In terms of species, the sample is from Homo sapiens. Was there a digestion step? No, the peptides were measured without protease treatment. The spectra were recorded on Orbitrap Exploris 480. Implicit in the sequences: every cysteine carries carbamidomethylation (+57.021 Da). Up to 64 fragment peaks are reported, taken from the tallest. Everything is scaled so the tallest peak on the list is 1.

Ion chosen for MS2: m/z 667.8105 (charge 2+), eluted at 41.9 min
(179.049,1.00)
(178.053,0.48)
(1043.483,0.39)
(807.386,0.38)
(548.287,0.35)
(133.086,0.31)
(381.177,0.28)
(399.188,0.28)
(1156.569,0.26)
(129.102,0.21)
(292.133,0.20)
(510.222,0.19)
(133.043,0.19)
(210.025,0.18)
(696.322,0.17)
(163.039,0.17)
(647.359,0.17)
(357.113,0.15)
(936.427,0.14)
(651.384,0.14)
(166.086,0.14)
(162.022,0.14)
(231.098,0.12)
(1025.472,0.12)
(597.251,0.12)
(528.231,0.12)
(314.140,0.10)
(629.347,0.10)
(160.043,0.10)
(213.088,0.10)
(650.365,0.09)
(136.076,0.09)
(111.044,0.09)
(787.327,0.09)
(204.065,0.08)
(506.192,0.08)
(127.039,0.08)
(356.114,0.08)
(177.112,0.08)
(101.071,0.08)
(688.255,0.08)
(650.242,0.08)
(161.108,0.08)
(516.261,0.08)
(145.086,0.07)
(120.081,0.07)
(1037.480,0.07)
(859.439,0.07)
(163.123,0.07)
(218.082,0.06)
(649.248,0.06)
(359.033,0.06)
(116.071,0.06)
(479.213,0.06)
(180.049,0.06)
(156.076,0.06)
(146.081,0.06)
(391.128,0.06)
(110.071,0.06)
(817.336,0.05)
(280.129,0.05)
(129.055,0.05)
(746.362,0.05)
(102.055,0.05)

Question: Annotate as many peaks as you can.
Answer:
y1+ +C: 179.049
y2+ +I: 292.133
y4+ +KQ: 548.287
y5+ +V: 647.359
y6+ +C: 807.386
y7+ +E: 936.427
y8+ +T: 1037.480
b4+: 399.188
b5+ +E: 528.231
b6+ +C: 688.255
b7+ +V: 787.327
b9+ +KQ: 1043.483
b10+ +I: 1156.569
b3-H2O+: 280.129
b4-H2O+: 381.177
b5-H2O+: 510.222
b9-H2O+: 1025.472
internal-TE-H2O: 213.088
internal-TE: 231.098
internal-TEC: 391.128
internal-CVKQ: 516.261
immonium Q: 101.071
immonium E: 102.055
immonium C(cam): 133.043

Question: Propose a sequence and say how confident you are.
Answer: {"[Gln->pyro-Glu]-QSVTECVKQIC": "99%"}

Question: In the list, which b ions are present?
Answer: b4, b5, b6, b7, b9 and b10.

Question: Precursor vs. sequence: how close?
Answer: The m/z should be 667.8076 in theory, so the error is +4.4 ppm.

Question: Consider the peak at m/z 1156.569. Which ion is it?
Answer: That's b10+ at m/z 1156.569, in other words the first 10 residues (QSVTECVKQI), charge 1+.